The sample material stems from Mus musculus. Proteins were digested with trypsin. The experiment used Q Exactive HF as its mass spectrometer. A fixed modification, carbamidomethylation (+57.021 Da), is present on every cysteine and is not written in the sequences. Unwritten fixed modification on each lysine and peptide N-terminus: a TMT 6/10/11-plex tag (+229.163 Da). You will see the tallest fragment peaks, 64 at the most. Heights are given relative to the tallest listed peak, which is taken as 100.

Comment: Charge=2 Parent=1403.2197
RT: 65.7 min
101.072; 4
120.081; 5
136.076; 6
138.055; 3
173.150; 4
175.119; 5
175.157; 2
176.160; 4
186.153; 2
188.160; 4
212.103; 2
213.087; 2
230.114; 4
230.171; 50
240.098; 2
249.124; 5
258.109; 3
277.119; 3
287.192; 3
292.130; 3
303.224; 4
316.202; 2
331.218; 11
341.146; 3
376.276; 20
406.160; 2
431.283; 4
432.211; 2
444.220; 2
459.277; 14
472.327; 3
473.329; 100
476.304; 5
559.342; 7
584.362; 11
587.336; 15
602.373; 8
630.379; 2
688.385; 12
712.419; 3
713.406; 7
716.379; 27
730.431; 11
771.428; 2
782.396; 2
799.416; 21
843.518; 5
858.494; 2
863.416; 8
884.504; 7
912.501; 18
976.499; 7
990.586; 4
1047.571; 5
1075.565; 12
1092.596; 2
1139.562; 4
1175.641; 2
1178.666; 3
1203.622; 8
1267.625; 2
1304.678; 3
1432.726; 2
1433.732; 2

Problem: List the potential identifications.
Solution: TQQEM[+15.9949]LYQTQMSTFIQEPK
Probability: 0.99
Other possibilities: none in contention

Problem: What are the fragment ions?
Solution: 101.072 is Imm-Q; 120.081 is Imm-F; 136.076 is Imm-Y; 212.103 is internal QT-H2O; 230.114 is internal QT; 230.171 is whole tag; 240.098 is internal QE-H2O; 249.124 is internal TF; 258.109 is internal QE; 292.130 is internal YQ; 303.224 is a1; 331.218 is b1; 376.276 is y1; 431.283 is a2; 459.277 is b2; 473.329 is y2; 559.342 is a3; 584.362 is y3-H2O; 587.336 is b3; 602.373 is y3; 688.385 is a4; 712.419 is y4-H2O; 713.406 is y4-NH3; 716.379 is b4; 730.431 is y4; 799.416 is b5-CH4SO; 843.518 is y5; 863.416 is b5; 912.501 is b6-CH4SO; 976.499 is b6; 990.586 is y6; 1075.565 is b7-CH4SO; 1139.562 is b7; 1178.666 is y8; 1203.622 is b8-CH4SO; 1267.625 is b8; 1304.678 is b9-CH4SO; 1432.726 is b10-CH4SO; 1433.732 is b10-CH4SO M+1

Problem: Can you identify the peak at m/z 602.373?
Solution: It is y3 at m/z 602.373: the last 3 residues (EPK), charge 1+.

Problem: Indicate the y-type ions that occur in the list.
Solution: y1, y2, y3, y4, y5, y6 and y8.